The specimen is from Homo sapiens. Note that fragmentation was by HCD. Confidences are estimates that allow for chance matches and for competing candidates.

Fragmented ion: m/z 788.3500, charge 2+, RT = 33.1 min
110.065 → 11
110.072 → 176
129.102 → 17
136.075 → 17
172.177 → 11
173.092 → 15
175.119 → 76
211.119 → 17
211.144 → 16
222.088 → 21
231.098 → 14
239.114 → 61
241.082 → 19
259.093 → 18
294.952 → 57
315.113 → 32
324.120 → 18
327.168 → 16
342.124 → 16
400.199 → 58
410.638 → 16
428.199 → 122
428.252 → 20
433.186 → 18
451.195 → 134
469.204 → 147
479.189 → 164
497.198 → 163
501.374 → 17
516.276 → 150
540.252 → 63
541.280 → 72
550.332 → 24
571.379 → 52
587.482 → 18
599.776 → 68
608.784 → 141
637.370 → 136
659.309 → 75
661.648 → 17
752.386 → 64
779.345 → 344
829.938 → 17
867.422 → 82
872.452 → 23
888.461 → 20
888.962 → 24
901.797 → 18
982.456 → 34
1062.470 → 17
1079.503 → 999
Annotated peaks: imm. H (110.072), imm. Y (136.075), y1 (175.119), internal-TH-CO (211.119), a2 (231.098), internal-TH (239.114), b2-H2O (241.082), b2 (259.093), b3-H2O (342.124), internal-THPD (451.195), a4 (469.204), b4-H2O (479.189), b4 (497.198), y9(2+) (540.252), y4 (550.332), y10-H2O(2+) (599.776), y10(2+) (608.784), y5 (637.370), y11(2+) (659.309), y6 (752.386), precursor-H2O(2+) (779.345), y7 (867.422), y8 (982.456), y9-NH3 (1062.470), y9 (1079.503)
Candidates:
* EETHPDDDSYIVR, high, 99%
Modifications: none | Calculated monoisotopic mass: 1574.6849 Da | Precursor mass error: +0.4 ppm | Bond coverage: 9 of 12 | Protein match: Sprouty-related, EVH1 domain-containing protein 2 (SPRED2, Q7Z698) | Position in protein: 3-15 | Organism: Homo sapiens